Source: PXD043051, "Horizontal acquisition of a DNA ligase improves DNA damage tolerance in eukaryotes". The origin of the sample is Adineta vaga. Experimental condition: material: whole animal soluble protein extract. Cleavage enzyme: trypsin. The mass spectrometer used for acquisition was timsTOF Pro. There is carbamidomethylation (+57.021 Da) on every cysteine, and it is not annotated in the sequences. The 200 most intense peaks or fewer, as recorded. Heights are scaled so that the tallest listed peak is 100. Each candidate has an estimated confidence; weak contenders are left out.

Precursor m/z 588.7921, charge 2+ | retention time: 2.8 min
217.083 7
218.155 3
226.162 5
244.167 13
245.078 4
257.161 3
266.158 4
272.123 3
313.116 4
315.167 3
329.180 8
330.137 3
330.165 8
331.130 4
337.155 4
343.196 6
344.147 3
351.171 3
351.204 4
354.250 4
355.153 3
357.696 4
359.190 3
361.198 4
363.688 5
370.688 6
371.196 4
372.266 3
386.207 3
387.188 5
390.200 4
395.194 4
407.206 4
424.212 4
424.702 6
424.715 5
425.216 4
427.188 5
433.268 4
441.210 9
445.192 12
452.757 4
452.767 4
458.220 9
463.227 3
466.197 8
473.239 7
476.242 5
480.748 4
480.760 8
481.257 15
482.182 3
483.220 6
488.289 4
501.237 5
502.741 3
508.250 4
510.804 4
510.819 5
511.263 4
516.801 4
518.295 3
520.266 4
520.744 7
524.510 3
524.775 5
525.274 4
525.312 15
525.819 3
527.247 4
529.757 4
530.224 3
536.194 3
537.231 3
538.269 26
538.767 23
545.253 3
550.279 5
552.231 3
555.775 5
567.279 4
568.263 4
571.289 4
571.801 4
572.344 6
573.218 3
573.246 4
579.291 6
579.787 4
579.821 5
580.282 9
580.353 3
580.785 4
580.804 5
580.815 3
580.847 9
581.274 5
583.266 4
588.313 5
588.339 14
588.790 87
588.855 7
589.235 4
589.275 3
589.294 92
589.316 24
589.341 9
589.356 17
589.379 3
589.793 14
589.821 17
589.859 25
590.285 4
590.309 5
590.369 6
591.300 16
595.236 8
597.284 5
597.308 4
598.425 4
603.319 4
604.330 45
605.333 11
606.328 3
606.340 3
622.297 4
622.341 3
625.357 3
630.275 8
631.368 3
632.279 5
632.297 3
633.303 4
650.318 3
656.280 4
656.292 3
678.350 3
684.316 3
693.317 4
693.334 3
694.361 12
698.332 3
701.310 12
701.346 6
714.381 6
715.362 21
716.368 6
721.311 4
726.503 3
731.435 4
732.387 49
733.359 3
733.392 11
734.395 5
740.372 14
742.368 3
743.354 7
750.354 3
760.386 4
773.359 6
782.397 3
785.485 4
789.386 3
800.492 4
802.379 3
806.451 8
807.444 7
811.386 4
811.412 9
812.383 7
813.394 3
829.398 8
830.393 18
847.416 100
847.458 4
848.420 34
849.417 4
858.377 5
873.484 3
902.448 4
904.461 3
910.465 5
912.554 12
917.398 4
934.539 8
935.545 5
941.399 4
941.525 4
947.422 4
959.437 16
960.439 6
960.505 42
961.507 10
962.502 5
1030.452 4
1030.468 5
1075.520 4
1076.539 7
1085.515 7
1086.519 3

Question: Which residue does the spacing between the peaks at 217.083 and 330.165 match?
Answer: With a residue mass of 113.084, leucine or isoleucine (L/I) matches the gap of 113.082.

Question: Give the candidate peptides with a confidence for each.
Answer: TDIDQKEEAK
ID confidence: 0.99

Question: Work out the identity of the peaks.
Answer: 847.42 = y7; 588.79 = prec^2+; 732.39 = y6; 604.33 = y5; 960.51 = y8; 848.42 = y7 M+1; 538.27 = y9^2+; 538.77 = y9^2+ M+1; 715.36 = y6-17; 830.39 = b7; 959.44 = b8; 445.19 = b4; 605.33 = y5 M+1; 733.39 = y6 M+1; 961.51 = y8 M+1; 458.22 = y4-18; 580.28 = prec-17^2+; 329.18 = y3-18; 330.17 = b3; 829.40 = y7-18; 812.38 = b7-18; 217.08 = b2; 960.44 = b8 M+1; 701.35 = b6; 716.37 = y6-17 M+1; 714.38 = y6-18; 1030.47 = b9; 962.50 = y8 M+2; 387.19 = internal KEE; 476.24 = y4; 427.19 = b4-18; 734.40 = y6 M+2; 580.79 = prec-17^2+ M+1; 480.75 = y8^2+; 849.42 = y7 M+2; 573.25 = b5; 1075.52 = y9; 424.21 = y7^2+; 357.70 = y6-18^2+; 529.76 = y9-17^2+; 344.15 = internal DID; 606.34 = y5 M+2; 257.16 = internal QK; 351.17 = b6^2+; 684.32 = b6-17; 545.25 = a5; 813.39 = b7-18 M+1

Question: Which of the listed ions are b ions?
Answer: b2, b3, b4, b5, b6, b7, b8 and b9.